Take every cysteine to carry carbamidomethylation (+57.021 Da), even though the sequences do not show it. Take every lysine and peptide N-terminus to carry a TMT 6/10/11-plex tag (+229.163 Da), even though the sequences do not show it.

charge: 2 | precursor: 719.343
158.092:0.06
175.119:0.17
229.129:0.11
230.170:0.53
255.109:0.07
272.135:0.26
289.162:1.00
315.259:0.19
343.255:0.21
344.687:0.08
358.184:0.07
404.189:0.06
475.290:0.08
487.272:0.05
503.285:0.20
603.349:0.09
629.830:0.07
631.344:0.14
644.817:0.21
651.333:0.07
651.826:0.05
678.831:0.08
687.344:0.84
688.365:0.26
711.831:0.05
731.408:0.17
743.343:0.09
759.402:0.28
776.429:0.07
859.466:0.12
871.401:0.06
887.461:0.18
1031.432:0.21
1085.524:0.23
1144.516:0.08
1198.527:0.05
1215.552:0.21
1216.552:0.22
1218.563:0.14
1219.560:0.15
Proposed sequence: LCQGAQM(ox)DNR [99%]
Modified residues: oxidation on M7
Theoretical neutral mass: 1436.6703 Da
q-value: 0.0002
Precursor neutral mass: 1436.671 Da
Matched peaks:
* 175.12 = y1
* 289.16 = y2
* 404.19 = y3
* 343.26 = b1
* 503.29 = b2
* 631.34 = b3
* 688.37 = b4
* 759.40 = b5
* 887.46 = b6
* 158.09 = y1-NH3
* 272.14 = y2-NH3
* 743.34 = y7-CH4SO
* 871.40 = y8-CH4SO
* 1031.43 = y9-CH4SO
* 1085.52 = b8-CH4SO
* 315.26 = a1
* 475.29 = a2
* 603.35 = a3
* 731.41 = a5
* 859.47 = a6
* 687.34 = precursor-CH4SO++
* 230.17 = whole tag

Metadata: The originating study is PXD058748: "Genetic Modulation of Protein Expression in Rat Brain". The biological source of the sample is Rattus norvegicus. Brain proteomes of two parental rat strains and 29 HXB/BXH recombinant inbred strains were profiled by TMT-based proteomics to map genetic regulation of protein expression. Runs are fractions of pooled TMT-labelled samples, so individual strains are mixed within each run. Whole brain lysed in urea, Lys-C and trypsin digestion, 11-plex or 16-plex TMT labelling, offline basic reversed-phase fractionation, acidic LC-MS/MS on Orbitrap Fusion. Sample details: material: whole brain. The protease here was trypsin. Instrument: Orbitrap Fusion (fragmentation by HCD).